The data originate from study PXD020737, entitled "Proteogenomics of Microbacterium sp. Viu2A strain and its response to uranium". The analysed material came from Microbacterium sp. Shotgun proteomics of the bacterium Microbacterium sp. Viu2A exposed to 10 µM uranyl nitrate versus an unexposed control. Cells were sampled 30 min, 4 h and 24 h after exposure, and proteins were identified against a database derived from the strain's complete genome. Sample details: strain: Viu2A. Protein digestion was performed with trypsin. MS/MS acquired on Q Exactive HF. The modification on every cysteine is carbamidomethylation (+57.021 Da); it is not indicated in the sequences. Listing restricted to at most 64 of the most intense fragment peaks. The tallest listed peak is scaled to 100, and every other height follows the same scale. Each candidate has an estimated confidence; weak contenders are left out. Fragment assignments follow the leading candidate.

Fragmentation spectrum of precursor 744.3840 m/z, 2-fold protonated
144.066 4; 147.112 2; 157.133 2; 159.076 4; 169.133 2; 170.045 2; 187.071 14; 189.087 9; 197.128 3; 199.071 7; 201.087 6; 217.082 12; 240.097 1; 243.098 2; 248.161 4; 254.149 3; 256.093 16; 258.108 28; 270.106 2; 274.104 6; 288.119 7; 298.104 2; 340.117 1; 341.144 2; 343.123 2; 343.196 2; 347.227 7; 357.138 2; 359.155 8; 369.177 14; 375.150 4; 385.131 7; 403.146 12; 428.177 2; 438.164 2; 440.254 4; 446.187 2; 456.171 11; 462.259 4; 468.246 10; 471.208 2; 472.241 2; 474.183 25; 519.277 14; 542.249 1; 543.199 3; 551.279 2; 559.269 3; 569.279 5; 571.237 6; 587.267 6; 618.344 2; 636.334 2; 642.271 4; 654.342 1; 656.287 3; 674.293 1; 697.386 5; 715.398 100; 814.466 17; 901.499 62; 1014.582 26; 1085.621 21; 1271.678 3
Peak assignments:
y(1) 147.112
y(2) 248.161
y(3) 347.227
y(4) 462.259
y(5) 519.277
y(6) 618.344
y(7) 715.398
y(8) 814.466
y(9) 901.499
y(10) 1014.582
y(11) 1085.621
y(13) 1271.678
b(2) 217.082
b(3) 274.104
b(4) 403.146
b(5) 474.183
b(6) 587.267
b(7) 674.293
y(7)-H2O 697.386
b(2)-H2O 199.071
b(3)-H2O 256.093
b(4)-H2O 385.131
b(5)-H2O 456.171
b(7)-H2O 656.287
a(2) 189.087
a(4) 375.150
a(5) 446.187
a(6) 559.269
int(TG) 159.076
int(VP-CO) 169.133
int(GE) 187.071
int(VP) 197.128
int(EA) 201.087
int(GEA-H2O) 240.097
int(PVG) 254.149
int(GEA) 258.108
int(TGE-H2O) 270.106
int(TGE) 288.119
int(TGEA) 359.155
int(PVGD) 369.177
int(PVGDV) 468.246
Proposed sequence: DTGEAISVPVGDVTK
Probability correct: 99%
Modified residues: none; Molecular formula: C63H106N16O25; Matched intensity: 90%; Protein match: F0F1 ATP synthase subunit beta (atpD, A0ACD4B2A3); Neutral mass: 1486.753 Da; Residues whose order the peaks leave open: D1-T2